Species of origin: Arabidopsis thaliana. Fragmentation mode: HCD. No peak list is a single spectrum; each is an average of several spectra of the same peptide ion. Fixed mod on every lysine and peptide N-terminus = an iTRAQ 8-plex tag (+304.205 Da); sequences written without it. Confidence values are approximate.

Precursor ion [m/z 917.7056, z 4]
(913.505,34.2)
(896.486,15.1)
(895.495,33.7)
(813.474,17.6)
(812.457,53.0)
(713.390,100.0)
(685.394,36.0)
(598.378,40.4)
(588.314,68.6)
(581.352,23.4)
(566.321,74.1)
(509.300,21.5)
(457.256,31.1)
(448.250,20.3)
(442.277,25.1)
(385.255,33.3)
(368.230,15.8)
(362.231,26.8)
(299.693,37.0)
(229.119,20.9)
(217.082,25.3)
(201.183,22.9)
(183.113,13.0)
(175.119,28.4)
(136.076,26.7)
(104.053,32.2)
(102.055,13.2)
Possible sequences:
* GFGFVTMSSVSEVEAAAQQFN[+0.9840]GYELDGRPLR, 0.80
* none of these, 0.20
Matched peaks:
- 713.39: b4+
- 566.32: b3+
- 588.31: y10++
- 812.46: b5+
- 598.38: y5+
- 299.69: y5++
- 685.39: a4+
- 913.51: b6+
- 895.50: b6-H2O+
- 385.26: y3+
- 104.05: imm. M
- 175.12: y1+
- 362.23: b1+
- 136.08: imm. Y
- 217.08: int. SE
- 581.35: y5-NH3+
- 509.30: b2+
- 229.12: int. EV
- 813.47: b5+ 13C
- 368.23: y3-NH3+
- 896.49: b6-H2O+ 13C
- 102.06: imm. E